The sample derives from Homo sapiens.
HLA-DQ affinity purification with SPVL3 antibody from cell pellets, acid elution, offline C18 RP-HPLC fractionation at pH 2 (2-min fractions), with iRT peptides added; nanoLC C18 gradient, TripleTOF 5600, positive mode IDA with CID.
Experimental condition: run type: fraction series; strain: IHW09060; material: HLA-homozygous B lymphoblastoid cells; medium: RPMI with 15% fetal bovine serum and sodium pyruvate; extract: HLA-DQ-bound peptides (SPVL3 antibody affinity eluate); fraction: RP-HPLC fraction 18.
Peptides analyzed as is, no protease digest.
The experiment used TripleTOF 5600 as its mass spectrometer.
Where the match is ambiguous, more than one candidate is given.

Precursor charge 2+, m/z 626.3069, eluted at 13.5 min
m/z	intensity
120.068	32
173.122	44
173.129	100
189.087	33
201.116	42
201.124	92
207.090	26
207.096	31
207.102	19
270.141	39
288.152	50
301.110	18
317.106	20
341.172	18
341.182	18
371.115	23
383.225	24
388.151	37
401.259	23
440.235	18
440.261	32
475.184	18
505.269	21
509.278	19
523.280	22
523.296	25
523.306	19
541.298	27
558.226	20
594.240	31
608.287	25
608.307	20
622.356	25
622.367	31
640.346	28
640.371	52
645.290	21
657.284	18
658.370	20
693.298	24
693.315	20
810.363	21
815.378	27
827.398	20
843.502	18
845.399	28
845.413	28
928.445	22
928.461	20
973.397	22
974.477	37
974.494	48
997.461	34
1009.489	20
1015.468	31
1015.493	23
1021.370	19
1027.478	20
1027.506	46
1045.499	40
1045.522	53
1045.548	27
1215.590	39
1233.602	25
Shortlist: {"TVSLGTVSDNAST": "99%"}
Modifications: none; Monoisotopic mass: 1250.5990 Da; Precursor error: +0.2 ppm; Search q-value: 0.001; Species: Homo sapiens; Precursor neutral mass: 1250.599 Da; Order not fixed by the main ion series: T1-V2, L4-T6, S8-N10
Peak identities:
120.068	32	y1
173.122	44	n/a
173.129	100	a2
189.087	33	y2-18
201.116	42	n/a
201.124	92	b2
207.090	26	n/a
207.096	31	y2
207.102	19	n/a
270.141	39	b3-18
288.152	50	b3
301.110	18	internal DNA
317.106	20	internal SDN
341.172	18	n/a
341.182	18	n/a
371.115	23	n/a
383.225	24	b4-18
388.151	37	internal SDNA
401.259	23	n/a
440.235	18	n/a
440.261	32	b5-18
475.184	18	n/a
505.269	21	n/a
509.278	19	n/a
523.280	22	n/a
523.296	25	n/a
523.306	19	n/a
541.298	27	b6-18
558.226	20	n/a
594.240	31	y6
608.287	25	n/a
608.307	20	n/a
622.356	25	n/a
622.367	31	n/a
640.346	28	n/a
640.371	52	b7-18
645.290	21	n/a
657.284	18	n/a
658.370	20	b7
693.298	24	y7
693.315	20	n/a
810.363	21	n/a
815.378	27	n/a
827.398	20	n/a
843.502	18	n/a
845.399	28	n/a
845.413	28	n/a
928.445	22	n/a
928.461	20	n/a
973.397	22	n/a
974.477	37	b10
974.494	48	n/a
997.461	34	n/a
1009.489	20	n/a
1015.468	31	n/a
1015.493	23	n/a
1021.370	19	n/a
1027.478	20	n/a
1027.506	46	b11-18
1045.499	40	n/a
1045.522	53	b11
1045.548	27	n/a
1215.590	39	n/a
1233.602	25	n/a